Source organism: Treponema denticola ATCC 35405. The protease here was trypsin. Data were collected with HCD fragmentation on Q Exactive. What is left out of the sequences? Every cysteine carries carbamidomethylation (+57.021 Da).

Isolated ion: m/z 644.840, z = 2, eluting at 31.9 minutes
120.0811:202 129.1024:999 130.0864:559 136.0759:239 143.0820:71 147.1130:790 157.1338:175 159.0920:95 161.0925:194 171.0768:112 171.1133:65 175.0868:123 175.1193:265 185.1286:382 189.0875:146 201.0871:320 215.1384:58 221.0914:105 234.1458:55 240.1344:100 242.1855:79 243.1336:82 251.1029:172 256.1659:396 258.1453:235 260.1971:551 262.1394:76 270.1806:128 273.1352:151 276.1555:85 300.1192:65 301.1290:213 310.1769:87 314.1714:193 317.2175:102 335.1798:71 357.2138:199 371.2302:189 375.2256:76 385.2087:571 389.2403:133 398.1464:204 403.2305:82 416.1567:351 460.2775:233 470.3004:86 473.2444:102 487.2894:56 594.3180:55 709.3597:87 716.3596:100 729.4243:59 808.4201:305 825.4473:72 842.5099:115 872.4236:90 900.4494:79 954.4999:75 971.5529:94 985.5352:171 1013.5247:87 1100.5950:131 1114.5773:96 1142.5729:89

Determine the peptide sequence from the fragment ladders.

The precursor is at m/z 644.840, its charge is 2+, and its neutral mass is 1287.665 Da.

y ions, from the C-terminus, starting at water plus a proton (19.018):
y1 147.1130: +128.0952 = K
y2 276.1555: +129.0425 = E
y3 389.2403: +113.0848 = L/I
y? 729.4243: +340.1840 = a gap, not read here
y? 842.5099: +113.0856 = L/I
y? 971.5529: +129.0430 = E
y? 1100.5950: +129.0421 = E
MH+ exceeds the last y ion by 188.08, corresponding to a mass that would fit G + M, or S + T

b ions, from the N-terminus, starting at a proton (1.007):
b2 189.0875: +188.0802 = a mass that would fit G + M, or S + T
b? 716.3596: +527.2721 = a gap, not read here
b? 900.4494: +184.0898 = a mass that would fit P + S
b? 1013.5247: +113.0753 = L/I
b? 1142.5729: +129.0482 = E
Between the last b ion and the whole peptide (MH+ - H2O): 128.09 = K

Across the two ladders, b 716.3596 to the complement of y 729.4243: 156.10 = R

The steps fix [188.0802 Da]EELR[184.0898 Da]LEK, where a mass stands for residues that they leave open. I and L are not distinguished.

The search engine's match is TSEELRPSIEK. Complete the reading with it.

TS weighs 188.080, for the gap of 188.0802.
PS weighs 184.085, for the gap of 184.0898.
Peptide mass: 1287.667 Da (calculated).

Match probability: 99%
Peak identities:
129.1024,y(1)-H2O+
130.0864,y(1)-NH3+
147.1130,y(1)+
161.0925,a(2)+
171.0768,b(2)-H2O+
189.0875,b(2)+
258.1453,y(2)-H2O+
276.1555,y(2)+
300.1192,b(3)-H2O+
371.2302,y(3)-H2O+
389.2403,y(3)+
594.3180,y(10)++
716.3596,b(6)+
729.4243,y(6)+
842.5099,y(7)+
900.4494,b(8)+
971.5529,y(8)+
985.5352,a(9)+
1013.5247,b(9)+
1100.5950,y(9)+
1114.5773,a(10)+
1142.5729,b(10)+
Probably co-isolated: DYHYGTSM(ox)GLK, charge 2, m/z 644.29; its peaks: y(2)+ 260.1971, y(3)+ 317.2175, b(3)+ 416.1567, y(7)+ 709.3597, y(8)+ 872.4236